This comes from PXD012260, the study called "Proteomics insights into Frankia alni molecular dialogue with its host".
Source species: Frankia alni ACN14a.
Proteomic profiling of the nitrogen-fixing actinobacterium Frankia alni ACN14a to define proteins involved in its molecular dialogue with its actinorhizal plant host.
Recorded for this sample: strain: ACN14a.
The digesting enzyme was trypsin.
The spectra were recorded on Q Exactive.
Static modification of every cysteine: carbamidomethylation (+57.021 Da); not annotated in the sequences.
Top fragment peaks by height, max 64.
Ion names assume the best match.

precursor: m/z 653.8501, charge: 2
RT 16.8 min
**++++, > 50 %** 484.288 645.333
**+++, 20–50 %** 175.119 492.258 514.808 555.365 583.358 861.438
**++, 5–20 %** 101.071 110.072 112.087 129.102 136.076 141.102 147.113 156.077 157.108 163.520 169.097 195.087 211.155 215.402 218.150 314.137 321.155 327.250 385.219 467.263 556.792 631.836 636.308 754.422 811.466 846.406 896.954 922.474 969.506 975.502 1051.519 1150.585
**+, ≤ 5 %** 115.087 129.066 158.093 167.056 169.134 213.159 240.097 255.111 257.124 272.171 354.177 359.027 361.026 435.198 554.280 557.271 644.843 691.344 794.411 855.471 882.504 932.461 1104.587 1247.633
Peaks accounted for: 175.119 y1, 794.411 y7, 922.474 y8, 1051.519 y9, 1150.585 y10, 385.219 b3, 754.422 b7, 855.471 b8, 969.506 b9, 157.108 y1-H2O, 158.093 y1-NH3, 321.155 y2-NH3, 435.198 y3-NH3, 644.843 parent-H2O 2+, 645.333 parent-NH3 2+, 101.071 immonium Q, 112.087 immonium R-NH3, 136.076 immonium Y
ID: RVEQAAVTNYR
Estimated probability: 99%
Chemical formula: C55H91N19O18
Calculated mass: 1305.6789 Da
Cleavages seen: 8 of 10
Source protein: Acetoacetyl-CoA synthetase (Acyl-activating enzyme 1) (acsA, Q0RDY8)
Observed mass: 1305.686 Da
Stretches of unproven order: A5-V7